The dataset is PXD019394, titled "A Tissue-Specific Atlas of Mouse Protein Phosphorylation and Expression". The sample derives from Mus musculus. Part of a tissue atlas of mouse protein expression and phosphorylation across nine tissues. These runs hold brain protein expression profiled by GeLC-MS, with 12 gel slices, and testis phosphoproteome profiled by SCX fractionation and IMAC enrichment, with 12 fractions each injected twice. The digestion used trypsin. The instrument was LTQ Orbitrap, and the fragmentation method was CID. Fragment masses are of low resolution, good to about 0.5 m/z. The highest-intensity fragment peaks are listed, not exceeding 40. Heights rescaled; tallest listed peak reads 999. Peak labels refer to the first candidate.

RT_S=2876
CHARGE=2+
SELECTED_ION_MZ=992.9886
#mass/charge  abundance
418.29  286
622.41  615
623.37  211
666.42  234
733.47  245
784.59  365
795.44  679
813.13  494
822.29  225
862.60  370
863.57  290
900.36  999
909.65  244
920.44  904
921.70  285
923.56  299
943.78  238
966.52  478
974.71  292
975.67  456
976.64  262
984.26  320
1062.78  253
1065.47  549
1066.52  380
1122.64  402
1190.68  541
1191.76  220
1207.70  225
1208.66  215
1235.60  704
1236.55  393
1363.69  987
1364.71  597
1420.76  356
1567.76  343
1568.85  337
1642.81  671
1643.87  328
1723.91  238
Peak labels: 418.29 -> y4 | 622.41 -> y6 | 920.44 -> y9 | 1062.78 -> y11 | 1190.68 -> y13 | 1642.81 -> y17 | 822.29 -> y17²⁺ | 900.36 -> y18²⁺ | 666.42 -> b5 | 795.44 -> b6 | 923.56 -> b8 | 1065.47 -> b10 | 1122.64 -> b11 | 1235.60 -> b12 | 1363.69 -> b13 | 1420.76 -> b14 | 1567.76 -> b15 | 784.59 -> b15²⁺ | 1723.91 -> b17 | 862.60 -> b17²⁺ | 733.47 -> y7-NH3 | 1207.70 -> a12 | 813.13 -> b16²⁺ or y17-H2O²⁺ | 984.26 -> parent-H2O²⁺ | 623.37 -> y6 iso1 | 1066.52 -> b10 iso1 | 1191.76 -> y13 iso1 | 1236.55 -> b12 iso1 | 1364.71 -> b13 iso1 | 1568.85 -> b15 iso1 | 1643.87 -> y17 iso1
Sequence: (cam)-ERPPEEGAAAGLQGFGVDK
How sure: 55%
Next best: E(cam)RPPEEGAAAGLQGFGVDK [30%]; anything else [15%]
Positional isomers that this scan does not fully resolve.